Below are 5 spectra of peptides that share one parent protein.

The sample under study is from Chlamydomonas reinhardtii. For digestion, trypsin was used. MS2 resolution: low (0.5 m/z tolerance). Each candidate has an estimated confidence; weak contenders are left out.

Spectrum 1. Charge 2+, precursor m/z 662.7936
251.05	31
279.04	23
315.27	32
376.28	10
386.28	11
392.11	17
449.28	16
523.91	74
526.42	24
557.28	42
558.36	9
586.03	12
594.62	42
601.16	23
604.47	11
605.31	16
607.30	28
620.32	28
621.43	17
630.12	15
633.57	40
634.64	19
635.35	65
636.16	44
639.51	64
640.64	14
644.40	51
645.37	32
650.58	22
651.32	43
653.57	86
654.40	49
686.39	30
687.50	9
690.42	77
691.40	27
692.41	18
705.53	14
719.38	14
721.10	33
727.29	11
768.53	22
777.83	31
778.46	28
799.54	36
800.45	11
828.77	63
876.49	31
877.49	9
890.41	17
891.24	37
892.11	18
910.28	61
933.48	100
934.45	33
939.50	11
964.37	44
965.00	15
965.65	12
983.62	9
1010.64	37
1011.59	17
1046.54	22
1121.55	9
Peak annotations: 251.05 is a2, 279.04 is b2, 376.28 is y4, 392.11 is b3, 449.28 is b4, 523.91 is y10^2, 605.31 is y11^2, 607.30 is a5, 633.57 is y6, 634.64 is y6 13C, 635.35 is b5, 653.57 is p-H2O^2, 690.42 is y7, 691.40 is y7 13C, 876.49 is y8, 877.49 is y8 13C, 933.48 is y9, 934.45 is y9 13C, 1046.54 is y10, 1121.55 is b10
First choice: DYLGWGEQGDGK (confidence 0.99)

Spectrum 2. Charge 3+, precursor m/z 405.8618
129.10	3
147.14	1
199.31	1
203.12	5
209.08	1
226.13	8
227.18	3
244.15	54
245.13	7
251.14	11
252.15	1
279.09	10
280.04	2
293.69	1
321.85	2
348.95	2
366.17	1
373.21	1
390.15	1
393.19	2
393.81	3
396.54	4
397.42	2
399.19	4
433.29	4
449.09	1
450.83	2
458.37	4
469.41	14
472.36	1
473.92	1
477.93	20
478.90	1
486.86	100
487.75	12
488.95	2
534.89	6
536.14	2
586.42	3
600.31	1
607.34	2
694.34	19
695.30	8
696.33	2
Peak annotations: 129.10 is y1-H2O, 226.13 is y2-H2O, 244.15 is y2, 251.14 is a2, 279.09 is b2, 469.41 is y8^2, 477.93 is b8-H2O^2, 486.86 is b8^2, 534.89 is y9^2
First choice: FMSAYKEDPK (confidence 0.99)

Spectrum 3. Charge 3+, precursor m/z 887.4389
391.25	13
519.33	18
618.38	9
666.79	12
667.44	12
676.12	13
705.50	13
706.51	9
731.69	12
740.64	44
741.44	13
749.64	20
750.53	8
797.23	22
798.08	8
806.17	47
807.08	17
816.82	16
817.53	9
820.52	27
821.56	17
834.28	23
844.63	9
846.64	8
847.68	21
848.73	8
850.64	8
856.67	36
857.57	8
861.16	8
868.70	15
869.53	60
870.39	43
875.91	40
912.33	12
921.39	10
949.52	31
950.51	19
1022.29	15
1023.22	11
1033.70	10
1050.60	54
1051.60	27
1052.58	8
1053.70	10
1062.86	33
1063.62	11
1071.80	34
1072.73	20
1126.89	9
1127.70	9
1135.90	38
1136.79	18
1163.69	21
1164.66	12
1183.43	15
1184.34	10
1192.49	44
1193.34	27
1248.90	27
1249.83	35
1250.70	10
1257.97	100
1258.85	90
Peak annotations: 391.25 is y3, 519.33 is y4, 618.38 is y5, 676.12 is b12^2, 705.50 is y6, 740.64 is b13-H2O^2, 749.64 is b13^2, 806.17 is b14^2, 820.52 is y7, 821.56 is y7 13C, 847.68 is b15-H2O^2 or y15-H2O^2, 850.64 is b7, 856.67 is y15^2 or b15^2, 949.52 is y8 or b8, 1022.29 is b18^2, 1050.60 is y9, 1051.60 is y9 13C, 1071.80 is b19^2, 1135.90 is b20^2, 1163.69 is y10, 1164.66 is y10 13C, 1192.49 is b21^2, 1257.97 is b22^2
First choice: HPLMEELVNDATFITEDSVQLMK (confidence 0.99)

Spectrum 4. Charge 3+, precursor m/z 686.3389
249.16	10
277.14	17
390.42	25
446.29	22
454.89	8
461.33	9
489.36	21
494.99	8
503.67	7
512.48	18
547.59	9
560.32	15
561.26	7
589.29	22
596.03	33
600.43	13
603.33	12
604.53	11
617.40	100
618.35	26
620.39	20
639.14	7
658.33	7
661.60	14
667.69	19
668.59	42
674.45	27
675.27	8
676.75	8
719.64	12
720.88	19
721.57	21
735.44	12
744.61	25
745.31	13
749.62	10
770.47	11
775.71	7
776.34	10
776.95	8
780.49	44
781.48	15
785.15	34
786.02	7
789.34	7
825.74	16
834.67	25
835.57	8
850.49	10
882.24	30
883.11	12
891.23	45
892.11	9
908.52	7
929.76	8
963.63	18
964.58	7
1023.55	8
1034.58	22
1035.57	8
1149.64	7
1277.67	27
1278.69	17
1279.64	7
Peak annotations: 249.16 is a2, 277.14 is b2, 390.42 is b3, 446.29 is y4, 454.89 is y8^2, 461.33 is a4, 489.36 is b4, 512.48 is y9^2, 560.32 is y5, 561.26 is y5 13C, 600.43 is y6-NH3, 617.40 is y6, 618.35 is y6 13C, 620.39 is b5, 719.64 is y13^2, 720.88 is b12^2, 735.44 is b6, 749.62 is b13^2, 780.49 is y7, 781.48 is y7 13C, 785.15 is y14^2, 834.67 is y15^2, 850.49 is b7, 891.23 is y16^2, 908.52 is y8, 963.63 is b8 or y17-H2O^2, 1023.55 is y9, 1034.58 is b9, 1035.57 is b9 13C, 1149.64 is b10, 1277.67 is b11, 1278.69 is b11 13C
First choice: LYLVMDDLADQYGNGTLR (confidence 0.99)

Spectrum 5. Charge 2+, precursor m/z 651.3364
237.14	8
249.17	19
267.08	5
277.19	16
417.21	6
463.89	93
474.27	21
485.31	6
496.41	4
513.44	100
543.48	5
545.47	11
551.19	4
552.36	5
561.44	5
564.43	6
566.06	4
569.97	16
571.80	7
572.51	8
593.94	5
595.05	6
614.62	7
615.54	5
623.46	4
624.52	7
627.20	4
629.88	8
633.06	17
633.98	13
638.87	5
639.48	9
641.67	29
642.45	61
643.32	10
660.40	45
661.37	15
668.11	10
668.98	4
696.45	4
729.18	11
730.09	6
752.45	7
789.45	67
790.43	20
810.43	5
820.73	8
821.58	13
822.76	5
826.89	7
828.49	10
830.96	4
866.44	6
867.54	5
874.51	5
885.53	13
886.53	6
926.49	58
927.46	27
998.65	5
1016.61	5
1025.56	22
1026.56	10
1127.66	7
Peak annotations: 249.17 is a2, 277.19 is b2, 417.21 is y3, 463.89 is y7^2, 474.27 is y4, 485.31 is a4, 513.44 is y8^2 or b4, 569.97 is y9^2, 660.40 is y5, 661.37 is y5 13C, 789.45 is y6, 790.43 is y6 13C, 810.43 is b6-H2O, 828.49 is b6, 885.53 is b7, 886.53 is b7 13C, 926.49 is y7, 927.46 is y7 13C, 998.65 is b8, 1025.56 is y8, 1026.56 is y8 13C, 1127.66 is b9
First choice: YLVHEWGIER (confidence 0.99)

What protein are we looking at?
Uncharacterized protein (CHLRE_08g365692v5, A0A2K3DGU2).

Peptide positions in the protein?
HPLMEELVNDATFITEDSVQLMK (55-77), LYLVMDDLADQYGNGTLR (115-132), FMSAYKEDPK (218-227), YLVHEWGIER (353-362), DYLGWGEQGDGK (388-399).

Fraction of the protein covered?
Residue count: 73 covered of 490 total (15%).